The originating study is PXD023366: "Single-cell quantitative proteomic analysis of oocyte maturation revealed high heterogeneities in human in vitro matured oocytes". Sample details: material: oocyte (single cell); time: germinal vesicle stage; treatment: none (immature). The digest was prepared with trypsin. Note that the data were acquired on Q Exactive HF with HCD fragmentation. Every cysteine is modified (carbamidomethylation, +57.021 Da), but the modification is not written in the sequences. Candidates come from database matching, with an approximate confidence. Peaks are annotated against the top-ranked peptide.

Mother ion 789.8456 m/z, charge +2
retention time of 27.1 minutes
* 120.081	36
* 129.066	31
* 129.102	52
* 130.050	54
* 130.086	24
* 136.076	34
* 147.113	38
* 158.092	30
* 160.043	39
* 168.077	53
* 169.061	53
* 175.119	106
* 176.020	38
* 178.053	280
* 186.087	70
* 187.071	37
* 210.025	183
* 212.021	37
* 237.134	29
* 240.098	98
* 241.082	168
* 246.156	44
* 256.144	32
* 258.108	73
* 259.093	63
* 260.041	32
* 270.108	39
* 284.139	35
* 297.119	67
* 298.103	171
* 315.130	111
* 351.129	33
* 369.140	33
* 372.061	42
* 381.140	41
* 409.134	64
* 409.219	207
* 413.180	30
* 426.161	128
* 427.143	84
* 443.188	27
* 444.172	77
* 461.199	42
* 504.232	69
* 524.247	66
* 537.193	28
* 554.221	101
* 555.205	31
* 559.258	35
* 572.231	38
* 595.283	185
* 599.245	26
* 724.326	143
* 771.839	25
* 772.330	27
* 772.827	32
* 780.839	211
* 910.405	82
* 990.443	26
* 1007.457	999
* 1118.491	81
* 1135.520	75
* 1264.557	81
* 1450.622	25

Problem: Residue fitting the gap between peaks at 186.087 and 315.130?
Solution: Measured gap 129.043 versus residue mass 129.043: a match to glutamate (E).

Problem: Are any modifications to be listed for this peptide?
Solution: Negative.

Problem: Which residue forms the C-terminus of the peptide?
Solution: Arginine, R.

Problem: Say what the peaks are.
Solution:
175.12 y1
246.16 y2
409.22 y3
524.25 y4
595.28 y5
724.33 y6
910.41 y7
1007.46 y8
504.23 y8(2+)
1135.52 y9
1264.56 y10
1450.62 y12
186.09 b2
315.13 b3
444.17 b4
572.23 b5
1118.49 y9-NH3
559.26 y9-H2O(2+)
168.08 b2-H2O
169.06 b2-NH3
297.12 b3-H2O
298.10 b3-NH3
426.16 b4-H2O
427.14 b4-NH3
554.22 b5-H2O
555.21 b5-NH3
158.09 a2
780.84 precursor-H2O(2+)
187.07 internal GE
240.10 internal EQ-H2O
241.08 internal EE-H2O
256.14 internal PW-CO
258.11 internal EQ
259.09 internal EE
284.14 internal PW
413.18 internal PWE
599.25 internal PWEAD
136.08 immonium Y

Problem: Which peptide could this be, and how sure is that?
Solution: QGEEQPWEADYAR (0.99)